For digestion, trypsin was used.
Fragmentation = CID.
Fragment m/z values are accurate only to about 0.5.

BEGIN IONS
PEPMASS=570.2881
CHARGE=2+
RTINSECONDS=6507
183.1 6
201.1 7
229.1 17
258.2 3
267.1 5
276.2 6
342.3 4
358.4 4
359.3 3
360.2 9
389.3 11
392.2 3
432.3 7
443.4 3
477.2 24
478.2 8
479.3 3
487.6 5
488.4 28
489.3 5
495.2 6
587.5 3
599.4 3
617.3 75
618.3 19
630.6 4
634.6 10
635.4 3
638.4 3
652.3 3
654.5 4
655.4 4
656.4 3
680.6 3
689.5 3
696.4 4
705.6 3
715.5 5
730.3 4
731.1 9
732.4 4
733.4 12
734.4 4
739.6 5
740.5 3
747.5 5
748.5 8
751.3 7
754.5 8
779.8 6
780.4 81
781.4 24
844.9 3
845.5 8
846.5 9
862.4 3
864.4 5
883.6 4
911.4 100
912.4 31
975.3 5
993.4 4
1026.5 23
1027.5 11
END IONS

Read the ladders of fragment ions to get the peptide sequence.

Precursor m/z 570.2881 at 2+ works out to 1138.562 Da neutral mass.

y series from the C-terminal end, starting value H2O + H+ (19.018):
y2 276.2: +257.2 = tentatively A + W, or C(+57.02) + P, or E + K/Q, or R + T, order unknown
y3 389.3: +113.1 = L/I
y4 488.4: +99.1 = V
y5 617.3: +128.9 = E
y6 780.4: +163.1 = Y
y7 911.4: +131.0 = M
y8 1026.5: +115.1 = D
Beyond the last y ion, up to the whole peptide (MH+): 113.1 = L/I

From the N-terminus, the b series, with one proton (1.007) as its origin:
b2 229.1: +228.1 = tentatively D + L/I, or E + V, or M + P, or N + N, order unknown
b3 360.2: +131.1 = M
b5 652.3: +292.1 = tentatively E + Y, order unknown
b6 751.3: +99.0 = V
b7 864.4: +113.1 = L/I
Taking water and the last b ion from MH+ leaves 257.2 = tentatively A + W, or C(+57.02) + P, or E + K/Q, or R + T, order unknown

Together the steps give LDMYEVL[257.2], with each open stretch written as its mass. L is written for L/I.

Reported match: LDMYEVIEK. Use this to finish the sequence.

EK accounts for the 257.2 gap (calc. 257.138).
Whole peptide: calculated 1138.558 Da, measured 1138.562.

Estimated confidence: 0.99
Peak labels:
201.1 a2
229.1 b2
258.2 y2-18
276.2 y2
342.3 b3-18
360.2 b3
389.3 y3
488.4 y4
489.3 y4 isotope
495.2 a4
599.4 y5-18
617.3 y5
618.3 y5 isotope
652.3 b5
733.4 b6-18
734.4 b6-18 isotope
751.3 b6
780.4 y6
781.4 y6 isotope
846.5 b7-18
864.4 b7
911.4 y7
912.4 y7 isotope
1026.5 y8
1027.5 y8 isotope